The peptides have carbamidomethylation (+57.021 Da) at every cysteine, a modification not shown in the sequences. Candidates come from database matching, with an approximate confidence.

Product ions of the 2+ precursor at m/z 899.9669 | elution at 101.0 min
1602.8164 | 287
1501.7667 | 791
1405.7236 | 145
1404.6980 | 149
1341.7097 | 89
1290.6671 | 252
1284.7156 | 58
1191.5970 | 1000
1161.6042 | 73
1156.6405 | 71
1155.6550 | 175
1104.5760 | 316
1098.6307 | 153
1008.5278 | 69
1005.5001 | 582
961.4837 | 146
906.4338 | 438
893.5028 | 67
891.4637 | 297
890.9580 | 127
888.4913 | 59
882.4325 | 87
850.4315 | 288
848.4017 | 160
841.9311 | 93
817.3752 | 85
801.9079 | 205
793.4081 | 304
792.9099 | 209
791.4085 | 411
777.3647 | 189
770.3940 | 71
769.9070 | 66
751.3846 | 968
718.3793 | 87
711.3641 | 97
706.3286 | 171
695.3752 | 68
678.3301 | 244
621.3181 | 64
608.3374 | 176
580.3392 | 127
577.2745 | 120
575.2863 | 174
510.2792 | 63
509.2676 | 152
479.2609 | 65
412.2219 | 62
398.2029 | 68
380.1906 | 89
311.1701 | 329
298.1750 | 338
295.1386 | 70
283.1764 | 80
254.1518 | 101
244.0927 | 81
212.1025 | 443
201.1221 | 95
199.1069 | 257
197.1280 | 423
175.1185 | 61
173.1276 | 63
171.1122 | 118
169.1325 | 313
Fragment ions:
mz,ion
577.2745,y4+
678.3301,y5+
791.4085,y6+
906.4338,y7+
1005.5001,y8+
1104.5760,y9+
1191.5970,y10+
1290.6671,y11+
1404.6980,y12+
1501.7667,y13+
751.3846,y13++
1602.8164,y14+
801.9079,y14++
850.4315,y15++
197.1280,b2+
298.1750,b3+
509.2676,b5+
608.3374,b6+
695.3752,b7+
893.5028,b9+
1008.5278,b10+
769.9070,b14++
792.9099,y14-H2O++
793.4081,y14-NH3++
841.9311,y15-NH3++
169.1325,a2+
580.3392,a6+
890.9580,parent-H2O++
891.4637,parent-NH3++
171.1122,int. PT-CO
199.1069,int. PT
212.1025,int. PN
311.1701,int. PNV
398.2029,int. PNVS
Possible peptides:
1. VPTPNVSVVDLTCRLE, confident, 99%
Mods: only the fixed ones | Theoretical neutral mass: 1797.9295 Da | Error: -5.7 ppm | Share of listed intensity explained: 77% | Backbone bonds with an ion: 13 of 15 | Observed mass: 1797.919 Da | Specificity: one end was not made by the enzyme

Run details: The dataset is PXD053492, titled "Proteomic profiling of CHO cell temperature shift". Organism: Cricetulus griseus. Protease for the digest: trypsin. For these measurements the instrument was Orbitrap Eclipse and fragmentation was done by HCD.